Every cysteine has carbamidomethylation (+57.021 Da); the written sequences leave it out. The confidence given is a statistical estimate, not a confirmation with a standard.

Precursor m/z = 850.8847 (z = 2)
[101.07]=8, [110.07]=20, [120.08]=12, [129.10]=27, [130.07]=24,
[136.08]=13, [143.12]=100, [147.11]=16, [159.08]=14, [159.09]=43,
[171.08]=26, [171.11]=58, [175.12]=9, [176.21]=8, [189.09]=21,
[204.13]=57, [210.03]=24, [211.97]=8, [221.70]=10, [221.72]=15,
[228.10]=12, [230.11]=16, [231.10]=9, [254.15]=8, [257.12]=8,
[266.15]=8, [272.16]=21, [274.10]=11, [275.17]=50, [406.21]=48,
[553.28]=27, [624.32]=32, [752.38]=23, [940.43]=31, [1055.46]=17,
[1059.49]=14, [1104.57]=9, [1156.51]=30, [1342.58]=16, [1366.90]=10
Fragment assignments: y1 +K = 147.11, y2 +G = 204.13, y3 +A = 275.17, y4 +M = 406.21, y5 +F = 553.28, y6 +A = 624.32, y7 +Q = 752.38, y10 +DGM = 1055.46, y11 +T = 1156.51, y13 +GE = 1342.58, b2 +GI = 171.11, b3 +T = 272.16, y1-H2O = 129.10, b3-H2O = 254.15, a2 = 143.12, int TS-H2O = 171.08, int TS = 189.09, int ET = 231.10, int SGE = 274.10, immonium Q = 101.07, immonium F = 120.08
Top hit: GITSGETDGMQAFMAGK, probability 99%
PTMs: none
Theoretical neutral mass: 1699.7546 Da
Precursor error: +0.2 ppm
Explained intensity: 68%
Bond coverage: 12 of 16
Neutral mass: 1699.755 Da

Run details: Enzyme used for proteolysis: trypsin. The instrument used was Orbitrap Fusion. Fragments with a clear isotope pattern were recalculated as singly charged ions.